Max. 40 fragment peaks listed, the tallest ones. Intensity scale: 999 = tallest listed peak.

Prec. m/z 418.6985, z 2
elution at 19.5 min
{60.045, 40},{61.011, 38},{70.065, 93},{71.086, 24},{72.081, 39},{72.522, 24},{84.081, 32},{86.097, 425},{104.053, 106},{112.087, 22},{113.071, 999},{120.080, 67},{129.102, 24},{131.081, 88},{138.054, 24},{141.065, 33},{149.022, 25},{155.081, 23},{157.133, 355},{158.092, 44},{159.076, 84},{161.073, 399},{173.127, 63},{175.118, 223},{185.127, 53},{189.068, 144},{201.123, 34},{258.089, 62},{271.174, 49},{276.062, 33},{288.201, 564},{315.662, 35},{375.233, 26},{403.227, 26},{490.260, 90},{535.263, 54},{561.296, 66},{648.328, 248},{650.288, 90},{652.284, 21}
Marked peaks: 60.045 is immonium S, 86.097 is immonium L/I, 104.053 is immonium M, 112.087 is immonium R-NH3, 131.081 is SA-CO internal, 141.065 is SA-H2O internal, 158.092 is y1-NH3, 159.076 is SA internal, 161.073 is a2, 175.118 is y1, 189.068 is b2, 258.089 is b3-H2O, 271.174 is y2-NH3, 288.201 is y2, 315.662 is y6-H2O 2+, 403.227 is y3, 490.260 is y4, 561.296 is y5, 648.328 is y6
Sequences that fit:
1. GMSASDLR	99%
Formula: C32H57N11O13S | Error: -4.0 ppm | Share of listed intensity explained: 56% | Bond coverage: 6 of 7 | Protein match: Transcriptional regulator, AbrB family (NITMOv2_4304, A0A0K2GIC0) | Residues: 56-63 | Species: Nitrospira moscoviensis | Order not fixed by the main ion series: G1-M2

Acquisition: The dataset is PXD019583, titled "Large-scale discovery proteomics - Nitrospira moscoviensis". Source species: Nitrospira moscoviensis. Sample conditions: run type: fraction series; strain: M-1; genome: NZ_CP011801.1; material: cells; medium: NOB mineral salts medium with nitrite; setting: membrane bioreactor, steady state; extract: soluble protein fraction, high pH reversed-phase fractionated; fraction: high pH fraction 2. The digest was prepared with trypsin. Acquisition was done on Q Exactive.